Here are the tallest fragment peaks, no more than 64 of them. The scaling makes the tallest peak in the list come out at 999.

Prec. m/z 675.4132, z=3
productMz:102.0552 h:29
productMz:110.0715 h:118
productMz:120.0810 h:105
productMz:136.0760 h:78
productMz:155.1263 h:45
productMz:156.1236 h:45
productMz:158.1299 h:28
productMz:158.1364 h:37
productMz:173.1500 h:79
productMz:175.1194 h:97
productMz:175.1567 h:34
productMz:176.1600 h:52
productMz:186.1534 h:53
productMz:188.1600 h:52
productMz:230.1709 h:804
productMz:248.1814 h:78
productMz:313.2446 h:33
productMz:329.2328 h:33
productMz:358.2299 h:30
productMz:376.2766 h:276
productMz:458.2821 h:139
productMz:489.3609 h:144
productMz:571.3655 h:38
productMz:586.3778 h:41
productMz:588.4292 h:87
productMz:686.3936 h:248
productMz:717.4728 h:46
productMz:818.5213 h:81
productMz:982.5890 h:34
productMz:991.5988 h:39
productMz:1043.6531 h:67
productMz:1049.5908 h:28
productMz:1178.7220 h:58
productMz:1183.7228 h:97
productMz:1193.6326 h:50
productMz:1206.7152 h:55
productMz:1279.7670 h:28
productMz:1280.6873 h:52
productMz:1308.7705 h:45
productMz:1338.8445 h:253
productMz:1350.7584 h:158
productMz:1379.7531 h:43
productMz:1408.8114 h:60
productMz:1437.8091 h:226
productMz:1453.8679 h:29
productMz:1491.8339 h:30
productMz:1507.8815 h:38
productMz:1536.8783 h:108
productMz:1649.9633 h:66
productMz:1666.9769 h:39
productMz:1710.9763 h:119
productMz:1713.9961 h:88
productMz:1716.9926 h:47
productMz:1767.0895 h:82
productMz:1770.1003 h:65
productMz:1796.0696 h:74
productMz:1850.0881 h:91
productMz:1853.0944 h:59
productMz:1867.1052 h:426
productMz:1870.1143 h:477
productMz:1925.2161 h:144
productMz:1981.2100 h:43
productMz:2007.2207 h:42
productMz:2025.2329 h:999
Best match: [+229.1629]-K[+100.0160]IDK[+229.1629]YTEVLK[+229.1629] - 90%
Chemical formula: C85[13C]12H161N16[15N]3O26; Calculated mass: 2023.2174 Da; Precursor error: +0.2 ppm; Explained intensity: 34%; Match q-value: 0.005; Organism: Homo sapiens
Annotated peaks:
230.1709  whole tag
376.2766  y1
1338.8445  y7
686.3936  b3
489.3609  y2
458.2821  b1
588.4292  y3
818.5213  y5
136.0760  immonium Y
1043.6531  b4
1178.7220  a5
1206.7152  b5
717.4728  y4
586.3778  int IDK[+229.1629]
571.3655  b2
102.0552  immonium E
1453.8679  y8

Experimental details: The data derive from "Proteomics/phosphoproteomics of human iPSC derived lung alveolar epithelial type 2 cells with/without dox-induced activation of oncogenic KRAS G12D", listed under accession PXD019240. Sample from Homo sapiens. Experimental condition: strain: iPSC line with NKX2-1 GFP and SFTPC tdTomato reporters; material: iPSC-derived alveolar epithelial type 2 cells; genotype: doxycycline-inducible KRAS G12D in AAVS1; extract: whole proteome; tmt mix: doxycycline vs vehicle. Proteins were proteolysed with trypsin. Acquisition was done on Q Exactive HF-X. The peak lists were processed by MaxQuant, which moves fragments of known charge to their 1+ m/z.